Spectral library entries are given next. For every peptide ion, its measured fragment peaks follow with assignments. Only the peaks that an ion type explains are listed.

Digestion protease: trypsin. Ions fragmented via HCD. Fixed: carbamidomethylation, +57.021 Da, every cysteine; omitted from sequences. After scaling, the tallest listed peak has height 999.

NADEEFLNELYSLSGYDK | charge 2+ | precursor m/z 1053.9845
{158.093, 353} a2, {186.088, 595} b2,
{245.080, 247} DE internal, {259.094, 141} EE internal,
{262.140, 161} y2, {301.115, 279} b3,
{374.122, 288} DEE internal, {430.160, 182} b4,
{482.227, 351} y4, {569.257, 765} y5,
{682.344, 268} y6, {689.240, 197} b6-NH3,
{706.268, 264} b6, {769.381, 802} y7,
{932.435, 792} y8, {1045.513, 483} y9,
{1174.561, 427} y10, {1288.613, 999} y11,
{1401.696, 720} y12, {1548.759, 666} y13,
{1677.793, 314} y14
Probability: 0.99

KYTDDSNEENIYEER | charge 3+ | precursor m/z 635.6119
{175.119, 192} y1, {304.164, 212} y2,
{393.213, 113} b3, {433.206, 287} y3,
{508.242, 113} b4, {596.271, 999} y4,
{709.350, 307} y5, {823.397, 329} y6,
{935.407, 119} y7-NH3, {953.397, 218} b8,
{1196.471, 129} b10
Probability: 0.99

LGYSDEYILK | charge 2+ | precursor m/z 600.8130
{129.102, 251} y1-H2O, {130.086, 142} y1-NH3,
{136.076, 999} imm Y, {143.118, 101} a2,
{147.113, 295} y1, {171.113, 147} b2,
{260.197, 185} y2, {332.111, 52} SDE internal,
{373.281, 72} y3, {536.349, 52} y4,
{665.391, 52} y5, {780.409, 94} y6,
{867.445, 295} y7, {1030.522, 97} y8,
{1087.519, 405} y9
Probability: 0.99